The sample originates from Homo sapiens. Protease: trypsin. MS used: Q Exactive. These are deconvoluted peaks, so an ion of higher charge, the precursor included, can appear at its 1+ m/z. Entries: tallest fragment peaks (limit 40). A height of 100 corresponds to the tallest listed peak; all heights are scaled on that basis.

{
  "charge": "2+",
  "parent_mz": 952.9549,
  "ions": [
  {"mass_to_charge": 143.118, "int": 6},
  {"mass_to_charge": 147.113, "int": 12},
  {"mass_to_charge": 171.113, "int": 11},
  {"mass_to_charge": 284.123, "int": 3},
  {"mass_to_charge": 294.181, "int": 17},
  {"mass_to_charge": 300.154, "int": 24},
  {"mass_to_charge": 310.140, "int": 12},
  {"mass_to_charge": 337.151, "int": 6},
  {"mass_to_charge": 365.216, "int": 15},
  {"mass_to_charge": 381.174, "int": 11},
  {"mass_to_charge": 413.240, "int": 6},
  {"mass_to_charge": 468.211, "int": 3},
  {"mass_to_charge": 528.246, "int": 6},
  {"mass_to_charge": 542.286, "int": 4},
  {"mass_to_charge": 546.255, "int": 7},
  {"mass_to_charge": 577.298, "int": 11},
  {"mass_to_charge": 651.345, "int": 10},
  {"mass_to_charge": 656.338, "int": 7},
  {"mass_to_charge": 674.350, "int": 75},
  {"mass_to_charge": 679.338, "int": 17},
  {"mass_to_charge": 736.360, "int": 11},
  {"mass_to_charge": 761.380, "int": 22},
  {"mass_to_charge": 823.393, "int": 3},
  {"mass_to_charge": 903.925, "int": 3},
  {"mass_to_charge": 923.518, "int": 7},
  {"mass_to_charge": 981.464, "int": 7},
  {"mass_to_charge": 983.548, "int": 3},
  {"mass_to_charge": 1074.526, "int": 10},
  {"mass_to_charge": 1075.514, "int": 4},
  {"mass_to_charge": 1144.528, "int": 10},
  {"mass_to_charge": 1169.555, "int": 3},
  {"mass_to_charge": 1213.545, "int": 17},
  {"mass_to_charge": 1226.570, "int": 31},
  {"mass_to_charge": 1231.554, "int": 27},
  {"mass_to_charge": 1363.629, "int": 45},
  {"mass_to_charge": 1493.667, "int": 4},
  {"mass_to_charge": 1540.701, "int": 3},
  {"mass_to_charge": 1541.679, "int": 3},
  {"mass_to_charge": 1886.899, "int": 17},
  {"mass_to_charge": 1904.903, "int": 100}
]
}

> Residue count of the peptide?
Length: 18 residues.

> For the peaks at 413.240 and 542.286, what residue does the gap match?
The spacing comes out at 129.046. That corresponds to glutamate (E), residue mass 129.043.

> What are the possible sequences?
VAELEHGSSAYSPPDAFK - secure

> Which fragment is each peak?
147.11 -> y1 | 294.18 -> y2 | 365.22 -> y3 | 577.30 -> y5 | 674.35 -> y6 | 761.38 -> y7 | 1169.56 -> y11 | 1226.57 -> y12 | 1363.63 -> y13 | 171.11 -> b2 | 300.15 -> b3 | 413.24 -> b4 | 542.29 -> b5 | 679.34 -> b6 | 736.36 -> b7 | 823.39 -> b8 | 981.46 -> b10 | 1144.53 -> b11 | 1231.55 -> b12 | 1540.70 -> b15 | 656.34 -> y6-H2O | 1213.55 -> b12-H2O | 143.12 -> a2 | 651.35 -> a6 | 1904.90 -> prec | 284.12 -> PDA internal | 310.14 -> PPD internal | 528.25 -> PPDAF internal

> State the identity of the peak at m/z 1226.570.
m/z 1226.570 is assigned as y12, that is, the last 12 residues (GSSAYSPPDAFK), charge 1+.

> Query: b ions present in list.
b2, b3, b4, b5, b6, b7, b8, b10, b11, b12 and b15.

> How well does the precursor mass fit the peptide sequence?
The theoretical value, m/z 952.9549, yields a relative error of 0.0 ppm.